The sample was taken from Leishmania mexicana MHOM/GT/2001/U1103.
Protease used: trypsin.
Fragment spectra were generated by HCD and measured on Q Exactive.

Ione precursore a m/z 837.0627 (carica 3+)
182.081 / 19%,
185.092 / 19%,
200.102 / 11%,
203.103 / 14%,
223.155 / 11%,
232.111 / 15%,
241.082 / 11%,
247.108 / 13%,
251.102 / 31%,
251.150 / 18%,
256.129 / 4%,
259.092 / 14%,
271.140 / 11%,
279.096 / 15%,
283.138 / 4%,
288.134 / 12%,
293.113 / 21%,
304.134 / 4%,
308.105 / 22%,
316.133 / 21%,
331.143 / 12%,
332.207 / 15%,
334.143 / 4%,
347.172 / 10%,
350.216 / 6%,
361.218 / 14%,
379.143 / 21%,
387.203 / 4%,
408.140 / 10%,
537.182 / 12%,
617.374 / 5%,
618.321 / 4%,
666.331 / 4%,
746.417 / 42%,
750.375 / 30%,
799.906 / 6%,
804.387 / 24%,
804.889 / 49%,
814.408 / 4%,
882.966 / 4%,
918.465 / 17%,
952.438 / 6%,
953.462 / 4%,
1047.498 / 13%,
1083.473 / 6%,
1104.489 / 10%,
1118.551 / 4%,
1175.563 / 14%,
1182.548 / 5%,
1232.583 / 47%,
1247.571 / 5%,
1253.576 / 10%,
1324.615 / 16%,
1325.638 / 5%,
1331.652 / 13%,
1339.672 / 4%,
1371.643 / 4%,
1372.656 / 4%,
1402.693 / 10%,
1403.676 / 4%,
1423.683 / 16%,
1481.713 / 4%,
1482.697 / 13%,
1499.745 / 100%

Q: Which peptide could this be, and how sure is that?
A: TTMAQAFC(cam)VPAVGGAEGDERNSLK - very strong

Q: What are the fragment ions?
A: 185.092 is b(2)-H2O, 200.102 is internal AQ, 203.103 is b(2), 271.140 is internal AQA, 304.134 is internal TMA, 308.105 is internal FC(cam), 316.133 is b(3)-H2O, 331.143 is internal MAQ, 334.143 is b(3), 347.172 is internal QAF, 379.143 is internal AFC(cam), 617.374 is y(5), 666.331 is y(13)++, 746.417 is y(6), 750.375 is y(15)++, 799.906 is y(16)++, 918.465 is y(8), 953.462 is y(18)++, 1047.498 is y(9), 1118.551 is y(10), 1175.563 is y(11), 1232.583 is y(12), 1331.652 is y(13), 1402.693 is y(14), 1499.745 is y(15)

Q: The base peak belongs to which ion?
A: At m/z 1499.745 the ion is y(15), which denotes the last 15 residues (PAVGGAEGDERNSLK), charge 1+.

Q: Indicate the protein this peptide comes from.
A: Guanine nucleotide-binding protein-like 3 N-terminal domain-containing protein (LMXM_19_0240, E9ARX5), residues 400 to 423.

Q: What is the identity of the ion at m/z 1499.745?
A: What appears at m/z 1499.745 is y(15), namely the last 15 residues (PAVGGAEGDERNSLK), charge 1+.